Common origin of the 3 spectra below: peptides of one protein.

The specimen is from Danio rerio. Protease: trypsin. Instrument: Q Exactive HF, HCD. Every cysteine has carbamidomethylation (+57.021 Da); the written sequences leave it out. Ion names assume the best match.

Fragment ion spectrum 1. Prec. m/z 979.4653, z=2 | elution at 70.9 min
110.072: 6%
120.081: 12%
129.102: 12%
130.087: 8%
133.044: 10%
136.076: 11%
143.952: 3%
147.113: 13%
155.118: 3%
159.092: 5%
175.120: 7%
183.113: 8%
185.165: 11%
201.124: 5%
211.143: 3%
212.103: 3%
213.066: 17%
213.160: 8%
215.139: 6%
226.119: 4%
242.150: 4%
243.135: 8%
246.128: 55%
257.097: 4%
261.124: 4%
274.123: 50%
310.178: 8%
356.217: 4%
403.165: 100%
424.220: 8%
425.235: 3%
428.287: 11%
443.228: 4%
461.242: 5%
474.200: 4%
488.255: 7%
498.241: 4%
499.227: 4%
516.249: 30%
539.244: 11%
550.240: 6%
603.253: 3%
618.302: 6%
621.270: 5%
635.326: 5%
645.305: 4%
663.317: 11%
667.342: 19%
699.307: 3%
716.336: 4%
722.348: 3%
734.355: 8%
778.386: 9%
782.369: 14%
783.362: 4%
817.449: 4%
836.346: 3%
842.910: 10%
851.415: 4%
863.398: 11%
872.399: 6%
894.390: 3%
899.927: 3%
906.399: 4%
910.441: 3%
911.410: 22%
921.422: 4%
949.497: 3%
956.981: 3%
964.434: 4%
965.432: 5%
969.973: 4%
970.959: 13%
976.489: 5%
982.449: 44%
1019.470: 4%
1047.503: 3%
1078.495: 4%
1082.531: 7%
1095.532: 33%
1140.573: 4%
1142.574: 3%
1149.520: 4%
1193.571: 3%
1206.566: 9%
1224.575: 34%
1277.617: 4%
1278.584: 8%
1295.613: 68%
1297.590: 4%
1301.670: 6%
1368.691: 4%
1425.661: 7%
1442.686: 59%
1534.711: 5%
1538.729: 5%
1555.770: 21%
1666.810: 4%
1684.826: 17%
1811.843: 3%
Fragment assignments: {"b3": 403.165, "y11": 1295.613, "y12": 1442.686, "a2": 246.128, "b2": 274.123, "y8": 982.449, "y10": 1224.575, "y9": 1095.532, "b4": 516.249, "y7": 911.410, "y13": 1555.770, "y5": 667.342, "y6": 782.369, "y1": 147.113, "parent-NH3++": 970.959, "y1-H2O": 129.102, "F immonium": 120.081, "b7": 863.398, "Y immonium": 136.076, "y4": 539.244, "b5": 663.317, "a1": 133.044, "y14++": 842.910, "y13++": 778.386, "y10-H2O": 1206.566, "y11-NH3": 1278.584, "b6": 734.355, "y3": 424.220, "int(LE)": 243.135, "y2": 310.178, "y1-NH3": 130.087, "a4": 488.255, "y12-NH3": 1425.661, "int(LE-CO)": 215.139, "a5": 635.326, "b8": 976.489, "int(ELFA)": 461.242, "b13": 1534.711, "y13-NH3": 1538.729, "b4-H2O": 498.241, "y8-H2O": 964.434, "int(LEL)": 356.217, "y14-H2O": 1666.810, "b5-H2O": 645.305, "y7-NH3": 894.390}
Best candidate: CLELFAELAEDKDNYK (0.99)

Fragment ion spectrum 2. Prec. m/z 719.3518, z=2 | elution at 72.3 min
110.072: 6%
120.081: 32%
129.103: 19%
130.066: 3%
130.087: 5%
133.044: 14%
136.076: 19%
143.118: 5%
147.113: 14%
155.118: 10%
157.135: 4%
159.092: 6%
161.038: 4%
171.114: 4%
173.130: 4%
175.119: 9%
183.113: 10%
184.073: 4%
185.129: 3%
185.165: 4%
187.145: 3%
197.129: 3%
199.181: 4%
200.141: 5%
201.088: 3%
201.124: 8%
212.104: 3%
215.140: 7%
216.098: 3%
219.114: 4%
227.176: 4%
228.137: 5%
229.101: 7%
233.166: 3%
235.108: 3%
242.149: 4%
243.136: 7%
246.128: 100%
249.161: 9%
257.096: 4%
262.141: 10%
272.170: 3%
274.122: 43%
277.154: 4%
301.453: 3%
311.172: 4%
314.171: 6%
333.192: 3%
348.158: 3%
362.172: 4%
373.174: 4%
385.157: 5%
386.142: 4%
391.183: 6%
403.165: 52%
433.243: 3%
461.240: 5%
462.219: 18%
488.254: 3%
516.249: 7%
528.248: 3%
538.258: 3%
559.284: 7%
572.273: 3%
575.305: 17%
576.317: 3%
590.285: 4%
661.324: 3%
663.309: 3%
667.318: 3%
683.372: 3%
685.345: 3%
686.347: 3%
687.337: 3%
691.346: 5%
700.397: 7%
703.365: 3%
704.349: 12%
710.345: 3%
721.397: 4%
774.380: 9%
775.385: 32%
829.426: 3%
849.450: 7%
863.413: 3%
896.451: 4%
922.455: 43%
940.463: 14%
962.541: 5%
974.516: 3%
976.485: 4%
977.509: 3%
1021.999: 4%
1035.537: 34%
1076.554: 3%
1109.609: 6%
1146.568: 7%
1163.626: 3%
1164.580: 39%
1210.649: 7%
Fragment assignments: {"a2": 246.128, "b3": 403.165, "y8": 922.455, "b2": 274.122, "y10": 1164.580, "y9": 1035.537, "F immonium": 120.081, "y7": 775.385, "y1-H2O": 129.103, "y4": 462.219, "y5": 575.305, "a1": 133.044, "y1": 147.113, "y6": 704.349, "y2": 262.141, "b4": 516.249, "int(LE-CO)": 215.140, "int(LE)": 243.136, "y10-H2O": 1146.568, "y3": 391.183, "int(AEL)": 314.171, "y1-NH3": 130.087, "int(ELFA)": 461.240, "b3-H2O": 385.157, "b8": 976.485, "y3-H2O": 373.174, "int(FA)": 219.114, "int(LA-CO)": 157.135, "int(LA)": 185.129, "a4": 488.254, "int(FAE)": 348.158, "parent-H2O++": 710.345, "int(AE)": 201.088}
Best candidate: CLELFAELAEDK (0.99)

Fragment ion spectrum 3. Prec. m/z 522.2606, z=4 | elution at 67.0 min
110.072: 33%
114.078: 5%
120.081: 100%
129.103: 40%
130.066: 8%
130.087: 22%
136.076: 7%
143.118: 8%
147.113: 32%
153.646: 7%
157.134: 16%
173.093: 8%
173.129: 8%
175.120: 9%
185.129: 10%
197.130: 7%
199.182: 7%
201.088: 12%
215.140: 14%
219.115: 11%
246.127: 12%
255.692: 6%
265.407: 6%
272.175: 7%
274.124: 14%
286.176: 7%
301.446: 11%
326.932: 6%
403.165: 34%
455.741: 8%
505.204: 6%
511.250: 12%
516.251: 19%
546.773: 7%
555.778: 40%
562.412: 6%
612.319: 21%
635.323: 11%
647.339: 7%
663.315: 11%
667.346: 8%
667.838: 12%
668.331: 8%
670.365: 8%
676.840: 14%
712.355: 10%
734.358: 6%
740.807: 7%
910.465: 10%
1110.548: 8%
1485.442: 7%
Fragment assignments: {"F immonium": 120.081, "y1-H2O": 129.103, "y9++": 555.778, "b3": 403.165, "y1": 147.113, "y1-NH3": 130.087, "y10++": 612.319, "b4": 516.251, "int(LA-CO)": 157.134, "y11++": 676.840, "b2": 274.124, "y8-H2O++": 511.250, "int(AE)": 201.088, "a2": 246.127, "y11-H2O++": 667.838, "b5": 663.315, "int(FA)": 219.115, "a5": 635.323, "y12++": 712.355, "int(LA)": 185.129, "y7": 910.465, "int(AE-CO)": 173.093, "y11-NH3++": 668.331, "y5": 667.346, "y9": 1110.548, "y7++": 455.741, "y9-H2O++": 546.773, "Y immonium": 136.076, "b6": 734.358}
Best candidate: CLELFAELAEDKDNYKK (0.99)

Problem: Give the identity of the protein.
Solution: Heat shock protein HSP 90-beta (hsp90ab1, O57521).

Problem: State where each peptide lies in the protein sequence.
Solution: CLELFAELAEDK (411-422), CLELFAELAEDKDNYK (411-426), CLELFAELAEDKDNYKK (411-427).

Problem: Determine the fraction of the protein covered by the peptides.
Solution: They cover 17 of 725 residues (2%).